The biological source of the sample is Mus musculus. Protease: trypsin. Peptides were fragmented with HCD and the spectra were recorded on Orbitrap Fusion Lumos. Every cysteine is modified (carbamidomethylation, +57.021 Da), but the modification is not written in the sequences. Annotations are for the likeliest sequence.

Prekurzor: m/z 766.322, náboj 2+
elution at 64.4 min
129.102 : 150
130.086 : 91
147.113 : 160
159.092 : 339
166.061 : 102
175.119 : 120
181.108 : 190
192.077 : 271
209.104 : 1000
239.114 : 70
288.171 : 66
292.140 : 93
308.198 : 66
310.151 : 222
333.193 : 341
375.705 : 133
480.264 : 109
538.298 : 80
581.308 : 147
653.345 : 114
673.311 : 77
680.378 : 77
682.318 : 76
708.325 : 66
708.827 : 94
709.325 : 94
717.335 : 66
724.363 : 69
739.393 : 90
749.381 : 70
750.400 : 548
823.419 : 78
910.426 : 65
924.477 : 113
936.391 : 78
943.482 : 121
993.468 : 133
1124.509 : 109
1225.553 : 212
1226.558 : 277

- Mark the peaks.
  y(1) +K 147.113
y(2) +W 333.193
y(3) +F 480.264
y(4) +T 581.308
y(5) +V 680.378
y(7) +DD 910.426
b(2) +AH 209.104
b(3) +T 310.151
y(1)-H2O 129.102
y(1)-NH3 130.086
y(8)-H3PO4 993.468
y(9)-H3PO4 1124.509
y(10)-H3PO4 1225.553
b(3)-H2O 292.140
a(2) 181.108
precursor-H3PO4(2+) 717.335
internal HT 239.114
imm W 159.092
y(10)-H3PO4 M+1 1226.558

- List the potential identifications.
  AHTMT[Phospho]DDVTFWK
Match confidence: 99%

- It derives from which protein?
  Clathrin heavy chain 1 (Cltc, Q68FD5), residues 101 to 112; the same sequence is also encoded elsewhere (other genes: 1).